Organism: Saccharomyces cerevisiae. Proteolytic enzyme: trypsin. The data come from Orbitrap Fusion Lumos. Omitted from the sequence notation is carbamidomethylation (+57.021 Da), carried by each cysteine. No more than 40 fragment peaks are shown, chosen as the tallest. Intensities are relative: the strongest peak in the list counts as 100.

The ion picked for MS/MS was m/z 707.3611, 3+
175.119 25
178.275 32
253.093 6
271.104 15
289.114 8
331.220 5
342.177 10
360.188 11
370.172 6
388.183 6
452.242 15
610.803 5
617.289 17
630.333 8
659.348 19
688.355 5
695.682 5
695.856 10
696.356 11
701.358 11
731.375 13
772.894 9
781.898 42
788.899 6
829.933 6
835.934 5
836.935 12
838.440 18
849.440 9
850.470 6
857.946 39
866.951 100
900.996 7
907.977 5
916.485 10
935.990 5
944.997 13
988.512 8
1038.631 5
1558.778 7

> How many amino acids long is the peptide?
Its length is 21 residues.

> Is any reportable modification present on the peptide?
No modifications to list.

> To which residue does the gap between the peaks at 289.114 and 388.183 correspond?
Observed difference: 99.069. Matching residue: valine (V). Residue mass: 99.068.

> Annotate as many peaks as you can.
* 175.119 = y1
* 271.104 = b4-H2O
* 289.114 = b4
* 331.220 = y2
* 360.188 = a5
* 370.172 = b5-H2O
* 388.183 = b5
* 452.242 = y7 2+
* 610.803 = y10 2+
* 630.333 = y18 3+
* 659.348 = y19 3+
* 688.355 = y20 3+
* 695.856 = y12 2+
* 696.356 = y12 2+ 13C
* 701.358 = p-H2O 3+
* 731.375 = y13 2+
* 772.894 = y14-H2O 2+
* 781.898 = y14 2+
* 829.933 = y15-NH3 2+
* 838.440 = y15 2+
* 857.946 = y16-H2O 2+
* 866.951 = y16 2+
* 907.977 = y17-NH3 2+
* 916.485 = y17 2+
* 935.990 = y18-H2O 2+
* 944.997 = y18 2+
* 988.512 = y19 2+

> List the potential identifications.
#1 GSSGVGLTAAVTTDRETGERR	99%